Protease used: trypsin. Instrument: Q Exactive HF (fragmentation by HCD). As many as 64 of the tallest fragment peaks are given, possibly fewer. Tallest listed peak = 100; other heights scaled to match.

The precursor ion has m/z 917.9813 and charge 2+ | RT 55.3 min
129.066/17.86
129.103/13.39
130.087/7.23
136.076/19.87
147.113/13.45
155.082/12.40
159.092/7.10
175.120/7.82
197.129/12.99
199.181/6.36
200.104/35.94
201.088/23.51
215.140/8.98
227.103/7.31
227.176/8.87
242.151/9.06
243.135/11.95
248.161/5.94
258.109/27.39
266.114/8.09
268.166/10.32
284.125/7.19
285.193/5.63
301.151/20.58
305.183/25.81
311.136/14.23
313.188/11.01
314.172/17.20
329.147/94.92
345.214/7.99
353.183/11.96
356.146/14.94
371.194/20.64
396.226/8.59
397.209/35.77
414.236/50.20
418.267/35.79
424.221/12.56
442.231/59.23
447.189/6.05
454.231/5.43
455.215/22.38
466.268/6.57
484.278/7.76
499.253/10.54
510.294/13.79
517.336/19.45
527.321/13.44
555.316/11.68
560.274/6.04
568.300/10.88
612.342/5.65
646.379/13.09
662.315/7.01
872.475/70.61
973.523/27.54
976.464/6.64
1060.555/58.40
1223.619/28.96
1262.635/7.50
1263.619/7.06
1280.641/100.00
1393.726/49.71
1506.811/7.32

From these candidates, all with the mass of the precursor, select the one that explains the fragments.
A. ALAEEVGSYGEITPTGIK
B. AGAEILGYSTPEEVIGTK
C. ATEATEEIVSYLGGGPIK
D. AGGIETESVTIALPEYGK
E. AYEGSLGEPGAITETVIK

B = AGAEILGYSTPEEVIGTK. Looking at matched b and y ions, we get 2 for A, 19 for B, 1 for C, 2 for D and 2 for E.

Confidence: 99%
Peak assignments: y1 147.113, y2 248.161, y3 305.183, y4 418.267, y5 517.336, y6 646.379, y8 872.475, y9 973.523, y10 1060.555, y11 1223.619, y12 1280.641, y13 1393.726, y14 1506.811, b2 129.066, b3 200.104, b4 329.147, b5 442.231, b6 555.316, b7 612.342, y1-H2O 129.103, y1-NH3 130.087, y12-H2O 1262.635, y12-NH3 1263.619, b4-H2O 311.136, b5-H2O 424.221, a4 301.151, a5 414.236, a6 527.321, int IL-CO 199.181, int AE 201.088, int EI-CO 215.140, int PE 227.103, int IL 227.176, int EI 243.135, int GAE 258.109, int AEI 314.172, int PEE 356.146, int GAEI 371.194, int PEEV 455.215, int PEEVI 568.300, Y immonium 136.076